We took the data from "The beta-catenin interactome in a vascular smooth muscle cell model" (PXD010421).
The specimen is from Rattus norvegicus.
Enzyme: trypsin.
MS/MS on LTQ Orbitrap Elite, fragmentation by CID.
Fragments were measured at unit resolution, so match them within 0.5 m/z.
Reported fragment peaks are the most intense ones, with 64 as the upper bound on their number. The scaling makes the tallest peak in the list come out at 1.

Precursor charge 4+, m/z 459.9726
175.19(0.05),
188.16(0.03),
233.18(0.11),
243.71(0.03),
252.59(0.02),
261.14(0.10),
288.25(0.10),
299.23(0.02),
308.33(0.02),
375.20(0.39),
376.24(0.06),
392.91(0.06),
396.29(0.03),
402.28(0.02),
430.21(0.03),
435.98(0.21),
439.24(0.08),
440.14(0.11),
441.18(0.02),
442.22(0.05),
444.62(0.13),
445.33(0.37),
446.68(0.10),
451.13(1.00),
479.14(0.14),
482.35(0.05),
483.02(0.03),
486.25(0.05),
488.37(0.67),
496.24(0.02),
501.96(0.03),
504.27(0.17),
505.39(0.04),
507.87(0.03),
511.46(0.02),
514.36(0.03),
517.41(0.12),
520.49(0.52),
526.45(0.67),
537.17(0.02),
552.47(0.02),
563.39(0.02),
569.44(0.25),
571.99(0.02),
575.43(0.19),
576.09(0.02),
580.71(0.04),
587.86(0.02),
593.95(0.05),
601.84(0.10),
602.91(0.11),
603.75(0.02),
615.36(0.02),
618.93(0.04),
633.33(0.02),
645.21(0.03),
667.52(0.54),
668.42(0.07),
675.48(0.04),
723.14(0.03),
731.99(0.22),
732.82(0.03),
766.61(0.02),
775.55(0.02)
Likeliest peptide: LFIGGLSFETTEESLR with a calcium ion in place of two protons (+37.947 Da); the site is not settled (confidence 90%)
From protein: Heterogeneous nuclear ribonucleoproteins A2/B1 (Hnrnpa2b1, A7VJC2)
Position in protein: 23-38
Neutral mass: 1835.861 Da
Identified fragments:
175.19 → y1
288.25 → y2
375.20 → y3
504.27 → y4
633.33 → y5
575.43 → y9^2
618.93 → y10^2
675.48 → y11^2
261.14 → b2
488.37 → b5
602.91 → b11^2
667.52 → b12^2
731.99 → b13^2
486.25 → y4-H2O
615.36 → y5-H2O
233.18 → a2
376.24 → y3 M+1
505.39 → y4 M+1